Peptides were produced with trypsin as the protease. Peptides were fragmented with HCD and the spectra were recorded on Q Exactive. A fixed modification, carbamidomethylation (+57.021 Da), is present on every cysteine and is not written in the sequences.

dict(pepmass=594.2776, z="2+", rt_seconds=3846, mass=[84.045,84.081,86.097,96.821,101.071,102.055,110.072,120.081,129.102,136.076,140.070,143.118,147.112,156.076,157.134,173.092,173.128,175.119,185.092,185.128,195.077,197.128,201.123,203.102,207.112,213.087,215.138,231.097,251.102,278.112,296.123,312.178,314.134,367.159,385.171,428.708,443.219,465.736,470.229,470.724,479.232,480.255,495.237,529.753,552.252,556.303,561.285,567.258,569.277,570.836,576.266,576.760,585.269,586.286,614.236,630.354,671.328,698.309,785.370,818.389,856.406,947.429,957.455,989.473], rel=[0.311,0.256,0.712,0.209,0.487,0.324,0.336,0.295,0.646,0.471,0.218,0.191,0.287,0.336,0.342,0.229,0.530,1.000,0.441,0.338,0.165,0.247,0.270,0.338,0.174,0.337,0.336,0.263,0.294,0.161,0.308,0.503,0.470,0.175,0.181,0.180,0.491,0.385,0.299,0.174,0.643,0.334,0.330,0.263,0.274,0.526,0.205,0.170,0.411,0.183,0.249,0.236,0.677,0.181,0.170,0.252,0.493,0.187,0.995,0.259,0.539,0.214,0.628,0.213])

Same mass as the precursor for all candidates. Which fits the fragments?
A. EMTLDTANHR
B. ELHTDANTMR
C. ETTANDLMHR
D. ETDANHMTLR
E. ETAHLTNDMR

Answer: C
b and y ions that find a matching peak: 3 for A, 2 for B, 12 for C, 5 for D and 5 for E.

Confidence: almost certain, 99%
Assigned peaks: y1 at 175.119, y2 at 312.178, y3 at 443.219, y4 at 556.303, y5 at 671.328, y6 at 785.370, y7 at 856.406, y7(2+) at 428.708, y8 at 957.455, y8(2+) at 479.232, y9(2+) at 529.753, b2 at 231.097, y8-18(2+) at 470.229, b2-18 at 213.087, b3-18 at 314.134, b4-18 at 385.171, b6-18 at 614.236, a1 at 102.055, a2 at 203.102, precursor-18(2+) at 585.269, internal TA at 173.092, imm. E-18 at 84.045, imm. L/I at 86.097, imm. H at 110.072